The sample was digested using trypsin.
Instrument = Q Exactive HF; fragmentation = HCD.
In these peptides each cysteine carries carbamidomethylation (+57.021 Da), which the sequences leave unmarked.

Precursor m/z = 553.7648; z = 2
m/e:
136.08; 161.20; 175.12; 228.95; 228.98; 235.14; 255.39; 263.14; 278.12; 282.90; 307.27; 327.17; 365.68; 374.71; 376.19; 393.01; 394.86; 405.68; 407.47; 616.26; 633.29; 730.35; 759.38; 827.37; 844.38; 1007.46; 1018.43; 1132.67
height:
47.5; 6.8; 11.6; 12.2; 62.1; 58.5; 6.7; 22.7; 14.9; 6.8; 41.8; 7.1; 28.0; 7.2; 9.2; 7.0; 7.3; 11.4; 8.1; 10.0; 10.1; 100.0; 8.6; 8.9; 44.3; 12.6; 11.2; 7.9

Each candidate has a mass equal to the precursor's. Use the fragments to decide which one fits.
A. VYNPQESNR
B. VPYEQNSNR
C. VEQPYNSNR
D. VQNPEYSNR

Final answer: A, VYNPQESNR.

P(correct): 0.99
What each peak is:
| m/z | ion |
|---|---|
| 136.08 | imm. Y |
| 175.12 | y1 |
| 235.14 | a2 |
| 263.14 | b2 |
| 278.12 | internal YN |
| 365.68 | y6^2+ |
| 376.19 | y3 |
| 616.26 | y5-NH3 |
| 633.29 | y5 |
| 730.35 | y6 |
| 827.37 | y7-NH3 |
| 844.38 | y7 |
| 1007.46 | y8 |